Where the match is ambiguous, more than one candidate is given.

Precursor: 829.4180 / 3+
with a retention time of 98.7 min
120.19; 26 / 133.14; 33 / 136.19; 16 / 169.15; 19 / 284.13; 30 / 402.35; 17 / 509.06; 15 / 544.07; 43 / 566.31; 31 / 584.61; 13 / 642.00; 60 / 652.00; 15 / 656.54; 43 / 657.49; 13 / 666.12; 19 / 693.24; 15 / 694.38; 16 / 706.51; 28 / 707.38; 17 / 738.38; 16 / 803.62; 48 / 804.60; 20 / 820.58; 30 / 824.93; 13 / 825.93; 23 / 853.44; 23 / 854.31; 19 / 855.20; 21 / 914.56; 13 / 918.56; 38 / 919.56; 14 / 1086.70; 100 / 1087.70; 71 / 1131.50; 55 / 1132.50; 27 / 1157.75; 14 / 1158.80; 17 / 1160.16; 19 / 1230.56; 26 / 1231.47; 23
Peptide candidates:
1. HADLGPDFYDVVAPADFPSAILR, probability 90%
Error: +1.8 ppm | Explained intensity: 63% | Cleavages seen: 10 of 22 | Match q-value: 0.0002 | Organism: Methylorubrum extorquens | Residues whose order the peaks leave open: H1-D7, P14-A15, P18-R23
Peak labels: 120.19 is immonium F; 136.19 is immonium Y; 402.35 is y7++; 509.06 is b9++; 544.07 is y10++; 566.31 is b10++; 656.54 is y6; 657.49 is y6 M+1; 706.51 is b7; 803.62 is y7; 804.60 is y7 M+1; 853.44 is b8; 918.56 is y8; 919.56 is y8 M+1; 1086.70 is y10; 1087.70 is y10 M+1; 1131.50 is b10; 1132.50 is b10 M+1; 1157.75 is y11; 1230.56 is b11; 1231.47 is b11 M+1

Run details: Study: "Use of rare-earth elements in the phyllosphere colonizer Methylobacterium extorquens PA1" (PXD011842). The sample is from Methylorubrum extorquens PA1. Sample details: strain: PA1; material: bacterial cells. Protease used: trypsin. Spectra from Orbitrap Fusion, fragmentation method HCD. The fragment scans are low resolution (about ±0.5 m/z).